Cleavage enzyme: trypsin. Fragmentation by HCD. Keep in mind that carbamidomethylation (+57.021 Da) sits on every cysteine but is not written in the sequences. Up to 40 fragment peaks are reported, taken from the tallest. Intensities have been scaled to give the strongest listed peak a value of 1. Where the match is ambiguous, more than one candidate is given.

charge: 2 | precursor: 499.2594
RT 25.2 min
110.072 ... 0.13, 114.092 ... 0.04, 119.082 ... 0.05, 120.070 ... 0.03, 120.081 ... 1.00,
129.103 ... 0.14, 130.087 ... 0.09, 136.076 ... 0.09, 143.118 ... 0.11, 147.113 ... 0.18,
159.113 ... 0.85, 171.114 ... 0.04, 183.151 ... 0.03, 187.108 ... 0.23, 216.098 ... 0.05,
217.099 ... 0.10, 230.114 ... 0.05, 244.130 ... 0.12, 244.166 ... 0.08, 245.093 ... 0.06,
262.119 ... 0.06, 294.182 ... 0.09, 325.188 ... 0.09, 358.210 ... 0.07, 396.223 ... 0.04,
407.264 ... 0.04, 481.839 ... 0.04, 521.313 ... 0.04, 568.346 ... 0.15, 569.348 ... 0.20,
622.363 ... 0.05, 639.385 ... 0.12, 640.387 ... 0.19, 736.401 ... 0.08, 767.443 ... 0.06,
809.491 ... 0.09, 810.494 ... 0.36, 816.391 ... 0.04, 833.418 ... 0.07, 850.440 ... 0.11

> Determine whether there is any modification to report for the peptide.
No, none to report.

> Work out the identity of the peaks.
y1 +K 147.113
y2 +F 294.182
y3 +L 407.264
y4 +N 521.313
y5 +T 622.363
y6 +N 736.401
y7 +N 850.440
b2 +FN 262.119
y1-H2O 129.103
y1-NH3 130.087
y7-NH3 833.418
b2-NH3 245.093
imm F 120.081

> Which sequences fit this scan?
* FNNTNLFK (confidence 99%)

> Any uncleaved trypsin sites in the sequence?
No missed sites.

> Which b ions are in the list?
b2.

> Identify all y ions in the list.
y1, y2, y3, y4, y5, y6 and y7.

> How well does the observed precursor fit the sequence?
The deviation from the calculated m/z of 499.2587 is +1.4 ppm.